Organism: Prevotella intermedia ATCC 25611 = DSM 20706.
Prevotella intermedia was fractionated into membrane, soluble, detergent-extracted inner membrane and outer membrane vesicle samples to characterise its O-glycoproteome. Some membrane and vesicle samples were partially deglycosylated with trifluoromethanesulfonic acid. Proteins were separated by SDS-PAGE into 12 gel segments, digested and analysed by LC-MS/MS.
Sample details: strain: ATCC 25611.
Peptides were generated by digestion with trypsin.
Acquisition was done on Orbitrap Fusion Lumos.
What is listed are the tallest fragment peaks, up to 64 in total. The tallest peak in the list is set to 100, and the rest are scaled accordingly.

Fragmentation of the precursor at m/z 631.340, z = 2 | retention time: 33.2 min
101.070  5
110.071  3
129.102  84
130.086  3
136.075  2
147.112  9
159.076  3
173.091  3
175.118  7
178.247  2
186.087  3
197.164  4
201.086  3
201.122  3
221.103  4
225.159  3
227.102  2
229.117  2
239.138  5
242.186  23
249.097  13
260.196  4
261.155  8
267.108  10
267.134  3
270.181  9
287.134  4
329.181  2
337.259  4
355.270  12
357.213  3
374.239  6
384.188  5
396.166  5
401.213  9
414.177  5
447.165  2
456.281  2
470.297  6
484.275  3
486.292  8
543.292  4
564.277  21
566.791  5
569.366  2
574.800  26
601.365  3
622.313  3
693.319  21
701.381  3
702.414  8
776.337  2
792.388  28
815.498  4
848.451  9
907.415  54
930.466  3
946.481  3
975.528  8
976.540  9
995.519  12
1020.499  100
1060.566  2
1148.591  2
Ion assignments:
  136.075 imm(Y)
  175.118 y1
  201.122 internal-LD-28
  225.159 b2-17
  227.102 internal-PE
  229.117 internal-LD
  242.186 b2
  287.134 y2-17
  337.259 b3-18
  355.270 b3
  357.213 internal-KLD
  384.188 y3-17
  401.213 y3
  456.281 internal-KLDV
  470.297 b4
  564.277 y4
  569.366 b5
  574.800 y9^2
  693.319 y5
  792.388 y6
  907.415 y7
  1020.499 y8
  1148.591 y9
Best hit: LKLDVEYPER
Est. probability: 0.99
Next best: none
Mods: none | Elemental formula: C57H92N14O18 | Calculated mass: 1260.6714 Da | Share of listed intensity explained: 55% | Bonds covered: 8 of 9 | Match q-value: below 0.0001 | Observed mass: 1260.665 Da
Probable second peptide in the scan: TGQC(+57.02)LTNIINK (2+, m/z 631.33): y1 147.112, b2 159.076, y2 261.155, y3 374.239, b4 447.165, y5 601.365, y6 702.414, y7 815.498, y8 975.528